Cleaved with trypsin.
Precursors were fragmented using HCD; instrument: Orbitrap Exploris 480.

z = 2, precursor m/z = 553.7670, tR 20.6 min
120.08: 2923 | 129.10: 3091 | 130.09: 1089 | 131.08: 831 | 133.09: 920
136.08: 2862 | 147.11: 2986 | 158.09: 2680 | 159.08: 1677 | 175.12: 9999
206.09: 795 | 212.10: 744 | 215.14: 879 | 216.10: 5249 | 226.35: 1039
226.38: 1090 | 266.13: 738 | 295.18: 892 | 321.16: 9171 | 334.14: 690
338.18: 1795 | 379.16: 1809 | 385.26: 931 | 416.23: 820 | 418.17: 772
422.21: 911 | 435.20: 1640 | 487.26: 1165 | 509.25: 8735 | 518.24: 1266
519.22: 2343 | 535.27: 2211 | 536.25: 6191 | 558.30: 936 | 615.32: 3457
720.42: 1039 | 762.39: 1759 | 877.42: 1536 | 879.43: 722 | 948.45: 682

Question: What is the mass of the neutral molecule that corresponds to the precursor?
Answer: 1105.519 Da, from (m/z − 1.00728) × 2.

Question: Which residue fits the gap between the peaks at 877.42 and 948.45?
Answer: The spacing of 71.03 matches alanine (A), whose residue mass is 71.04.

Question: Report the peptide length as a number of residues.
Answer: 12 residues in total.

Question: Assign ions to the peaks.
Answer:
mz,ion
175.12,y1
216.10,internal-AGS
615.32,y7
120.08,immonium F
158.09,y1-NH3
762.39,y8
159.08,b2
877.42,y9
487.26,y5
558.30,y6
131.08,a2
416.23,y4
212.10,b3-H2O
334.14,internal-ADF
948.45,y10

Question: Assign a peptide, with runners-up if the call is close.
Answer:
  ASADFGAAGSPR (secure, 99%)

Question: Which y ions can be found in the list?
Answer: y1, y4, y5, y6, y7, y8, y9 and y10.

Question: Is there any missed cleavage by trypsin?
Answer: Missed cleavages: none.